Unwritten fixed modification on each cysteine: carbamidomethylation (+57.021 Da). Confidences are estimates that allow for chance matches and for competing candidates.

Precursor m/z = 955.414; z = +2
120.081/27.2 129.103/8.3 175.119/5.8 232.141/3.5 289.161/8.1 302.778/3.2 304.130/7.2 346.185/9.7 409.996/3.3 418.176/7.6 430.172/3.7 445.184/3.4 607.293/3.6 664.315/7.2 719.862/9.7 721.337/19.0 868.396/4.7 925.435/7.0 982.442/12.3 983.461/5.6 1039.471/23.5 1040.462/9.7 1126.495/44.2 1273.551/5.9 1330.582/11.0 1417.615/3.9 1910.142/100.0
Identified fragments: 175.12 = y1 | 232.14 = y2 | 289.16 = y3 | 346.19 = y4 | 607.29 = y7 | 664.32 = y8 | 721.34 = y9 | 868.40 = y10 | 925.44 = y11 | 982.44 = y12 | 1039.47 = y13 | 1126.50 = y14 | 1273.55 = y15 | 1330.58 = y16 | 1417.62 = y17 | 304.13 = b3-H2O | 418.18 = b5-H2O | 120.08 = immonium F
Sequences that fit:
1. SSFGGGSGFSGGGFGGGGFGGGR 99%
PTMs: none; Calculated mass: 1908.8139 Da; Protein: Keratin, type II cytoskeletal 2 epidermal (KRT2, P35908); Species: Homo sapiens

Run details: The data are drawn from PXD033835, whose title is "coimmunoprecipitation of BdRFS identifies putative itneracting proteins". Organism: Brachypodium distachyon. The study looks for proteins that interact with the Brachypodium distachyon Regulator of Stress and Flowering protein (BdRFS) in healthy leaf tissue. An N-terminally His-SUMO-tagged BdRFS, truncated by its first 45 residues to make it soluble, was used as bait for co-immunoprecipitation, and the eluted proteins were identified by LC-MS/MS. Recorded for this sample: material: leaf; health: healthy; extract: co-immunoprecipitation eluate, in-gel trypsin digest. Digested with trypsin. Instrument | Q Exactive HF. Peaks come from MaxQuant's processed lists, in which most multiply charged fragments are given as 1+.